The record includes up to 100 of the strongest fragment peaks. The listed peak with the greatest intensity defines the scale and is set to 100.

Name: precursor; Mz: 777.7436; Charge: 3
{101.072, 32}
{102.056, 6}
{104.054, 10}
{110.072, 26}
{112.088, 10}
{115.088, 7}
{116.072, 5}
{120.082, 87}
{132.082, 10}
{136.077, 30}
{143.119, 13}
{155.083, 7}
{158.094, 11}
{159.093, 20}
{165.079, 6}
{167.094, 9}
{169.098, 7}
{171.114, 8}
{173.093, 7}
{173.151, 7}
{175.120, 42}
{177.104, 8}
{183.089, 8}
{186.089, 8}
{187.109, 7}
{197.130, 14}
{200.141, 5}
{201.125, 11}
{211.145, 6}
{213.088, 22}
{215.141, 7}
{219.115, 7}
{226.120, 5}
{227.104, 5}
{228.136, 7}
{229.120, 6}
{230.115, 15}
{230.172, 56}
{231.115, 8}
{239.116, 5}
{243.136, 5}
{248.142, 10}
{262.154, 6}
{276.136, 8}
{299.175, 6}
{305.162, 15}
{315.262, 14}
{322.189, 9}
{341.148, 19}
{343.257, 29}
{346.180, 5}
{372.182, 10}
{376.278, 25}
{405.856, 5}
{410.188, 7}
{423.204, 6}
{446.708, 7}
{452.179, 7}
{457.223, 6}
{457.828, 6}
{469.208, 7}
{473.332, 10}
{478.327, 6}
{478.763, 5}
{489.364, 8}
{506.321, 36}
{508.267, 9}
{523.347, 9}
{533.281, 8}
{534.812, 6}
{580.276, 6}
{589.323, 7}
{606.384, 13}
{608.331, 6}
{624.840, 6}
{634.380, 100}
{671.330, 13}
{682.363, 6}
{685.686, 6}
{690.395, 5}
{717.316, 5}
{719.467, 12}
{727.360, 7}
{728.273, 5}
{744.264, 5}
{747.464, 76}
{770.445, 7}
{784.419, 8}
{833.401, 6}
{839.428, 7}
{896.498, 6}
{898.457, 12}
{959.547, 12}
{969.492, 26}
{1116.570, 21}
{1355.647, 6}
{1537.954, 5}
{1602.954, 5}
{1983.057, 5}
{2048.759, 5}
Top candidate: [TMT6plex]-LYQLPDQQFANLYWFR
Est. probability: 99%
Other contenders: -
Chemical formula: C110[13C]4H160N25[15N]O27; Calculated monoisotopic mass: 2330.2051 Da; Mass error: +1.7 ppm; Bonds covered: 13 of 15; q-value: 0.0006; Neutral mass: 2330.209 Da; Order taken from the database: P5-D6
Annotation:
634.380	b3
120.082	immonium F
747.464	b4
230.172	tag ion
175.120	y1
506.321	b2
101.072	immonium Q
136.077	immonium Y
343.257	b1
969.492	y7
213.088	internal PD
1116.570	y8
159.093	immonium W
341.148	internal PDQ
305.162	y2-NH3
315.262	a1
671.330	y4
606.384	a3
719.467	a4
959.547	b6
898.457	y6
158.094	y1-NH3
248.142	internal QF-CO
112.088	immonium R-NH3
508.267	y3
322.189	y2
276.136	internal QF
186.089	internal AN
784.419	y5
219.115	internal FA
469.208	internal PDQQ
228.136	internal NL
299.175	internal ANL
211.145	internal LP
478.327	a2
200.141	internal NL-CO

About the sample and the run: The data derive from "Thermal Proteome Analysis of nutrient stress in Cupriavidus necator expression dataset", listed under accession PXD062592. Sample species: Cupriavidus necator H16. Sample details: strain: H16; material: cells. Proteins were cut into peptides with trypsin. The spectra were recorded on Q Exactive. Multiply charged fragments may be listed at their singly charged m/z, since the data were charge-deconvoluted.